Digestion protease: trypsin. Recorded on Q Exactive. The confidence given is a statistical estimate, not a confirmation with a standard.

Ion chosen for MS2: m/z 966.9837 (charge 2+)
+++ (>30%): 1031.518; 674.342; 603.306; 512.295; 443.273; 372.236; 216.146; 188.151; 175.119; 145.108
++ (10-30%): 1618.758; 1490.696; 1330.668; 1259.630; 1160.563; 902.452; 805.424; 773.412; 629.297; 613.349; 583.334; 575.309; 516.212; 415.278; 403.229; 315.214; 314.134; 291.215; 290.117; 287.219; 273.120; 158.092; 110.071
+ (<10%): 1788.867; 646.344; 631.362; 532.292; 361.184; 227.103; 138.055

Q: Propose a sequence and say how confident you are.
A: (+144.10)-AVGAC(+57.02)AVEPESMAIIDR (99%)

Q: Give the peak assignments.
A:
y(1): 175.119
y(9): 1031.518
b(1): 216.146
b(3): 372.236
b(4): 443.273
whole tag: 145.108
b(5): 603.306
a(1): 188.151
b(6): 674.342
b(2): 315.214
y(7): 805.424
a(5): 575.309
y(10): 1160.563
b(8): 902.452
PESMA internal: 516.212
a(2): 287.219
a(4): 415.278
b(7): 773.412
y(11): 1259.630
PESMAI internal: 629.297
y(13): 1490.696
y(15): 1618.758
y(1)-NH3: 158.092
PES internal: 314.134
y(12): 1330.668
y(2)-NH3: 273.120
y(3): 403.229
SMA internal: 290.117
EP internal: 227.103
a(6): 646.344

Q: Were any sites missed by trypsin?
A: It has none.

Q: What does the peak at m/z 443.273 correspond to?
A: That's b(4) at m/z 443.273, in other words the first 4 residues (AVGA), charge 1+.

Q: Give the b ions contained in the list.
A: b1, b2, b3, b4, b5, b6, b7 and b8.

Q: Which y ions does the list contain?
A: y1, y3, y7, y9, y10, y11, y12, y13 and y15.